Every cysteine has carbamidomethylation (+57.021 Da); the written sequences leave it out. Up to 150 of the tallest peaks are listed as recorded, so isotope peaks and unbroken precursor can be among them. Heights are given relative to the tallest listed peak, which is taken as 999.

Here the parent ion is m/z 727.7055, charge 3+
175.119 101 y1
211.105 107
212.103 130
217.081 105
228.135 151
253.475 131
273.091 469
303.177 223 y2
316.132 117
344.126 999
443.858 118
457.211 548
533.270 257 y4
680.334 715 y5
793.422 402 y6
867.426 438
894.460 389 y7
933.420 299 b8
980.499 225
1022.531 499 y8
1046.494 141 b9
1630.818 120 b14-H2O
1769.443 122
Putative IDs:
1. QGPCFLTELIQTIFTEQR (prob. 99%)
Modified residues: only the fixed ones
Mass error: +0.5 ppm
Explained intensity: 46%
Bond coverage: 9 of 17
Protein's organism: Nematostella vectensis
Observed mass: 2180.095 Da

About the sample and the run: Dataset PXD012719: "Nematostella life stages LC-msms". Sample: Nematostella vectensis. Digestion was done with trypsin. Which instrument? Q Exactive. Where isotope peaks gave a fragment's charge, it was converted to its singly charged m/z.